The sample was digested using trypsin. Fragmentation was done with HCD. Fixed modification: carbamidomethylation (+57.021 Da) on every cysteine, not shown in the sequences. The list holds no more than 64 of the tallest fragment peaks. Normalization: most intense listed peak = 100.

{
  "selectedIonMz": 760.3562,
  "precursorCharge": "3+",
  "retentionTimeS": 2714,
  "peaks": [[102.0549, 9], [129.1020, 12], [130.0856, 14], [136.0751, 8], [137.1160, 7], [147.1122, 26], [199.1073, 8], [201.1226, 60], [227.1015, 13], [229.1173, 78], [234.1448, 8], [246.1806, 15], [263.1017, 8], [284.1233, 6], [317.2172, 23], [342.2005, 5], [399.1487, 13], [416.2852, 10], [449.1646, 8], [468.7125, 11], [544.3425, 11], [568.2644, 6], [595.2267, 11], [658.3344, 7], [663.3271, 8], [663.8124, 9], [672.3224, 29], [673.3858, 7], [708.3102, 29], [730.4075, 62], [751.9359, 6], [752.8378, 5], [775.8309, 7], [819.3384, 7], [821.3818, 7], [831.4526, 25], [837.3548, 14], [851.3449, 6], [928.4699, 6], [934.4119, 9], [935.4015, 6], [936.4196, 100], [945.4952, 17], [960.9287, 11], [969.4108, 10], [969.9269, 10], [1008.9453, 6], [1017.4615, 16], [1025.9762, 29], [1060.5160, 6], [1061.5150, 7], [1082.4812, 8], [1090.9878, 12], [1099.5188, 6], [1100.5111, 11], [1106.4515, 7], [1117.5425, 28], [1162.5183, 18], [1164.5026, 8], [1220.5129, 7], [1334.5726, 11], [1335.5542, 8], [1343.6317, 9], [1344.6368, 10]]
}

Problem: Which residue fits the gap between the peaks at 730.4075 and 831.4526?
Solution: The match is threonine (T): gap 101.0451, residue mass 101.0477.

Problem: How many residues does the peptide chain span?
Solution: 20 residues long.

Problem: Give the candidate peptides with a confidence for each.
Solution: VELCRYDPEGDNTGEQVAVK
Posterior probability: 99%

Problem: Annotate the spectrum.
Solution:
| m/z | ion |
|---|---|
| 102.0549 | imm E |
| 129.1020 | y1-H2O |
| 130.0856 | y1-NH3 |
| 136.0751 | imm Y |
| 147.1122 | y1 |
| 199.1073 | int PE-CO |
| 201.1226 | a2 |
| 227.1015 | int PE |
| 229.1173 | b2 |
| 246.1806 | y2 |
| 284.1233 | int PEG |
| 317.2172 | y3 |
| 342.2005 | b3 |
| 399.1487 | int DPEG |
| 416.2852 | y4 |
| 468.7125 | b7++ |
| 544.3425 | y5 |
| 595.2267 | int CRYD |
| 658.3344 | b5 |
| 663.8124 | y13-NH3++ |
| 672.3224 | y13++ |
| 673.3858 | y6 |
| 730.4075 | y7 |
| 831.4526 | y8 |
| 928.4699 | y9-NH3 |
| 936.4196 | b7 |
| 945.4952 | y9 |
| 1025.9762 | y18++ |
| 1060.5160 | y10 |
| 1061.5150 | y10 isotope |
| 1100.5111 | y11-NH3 |
| 1117.5425 | y11 |
| 1162.5183 | b9 |
| 1334.5726 | b11 |
| 1343.6317 | y13 |
| 1344.6368 | y13 isotope |

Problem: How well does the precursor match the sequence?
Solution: The m/z calculates to 760.3585, so the error is -3.0 ppm.

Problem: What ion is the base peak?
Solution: That's b7 at m/z 936.4196, in other words the first 7 residues (VELCRYD), charge 1+.

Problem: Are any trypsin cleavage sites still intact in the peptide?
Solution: 1, after R5.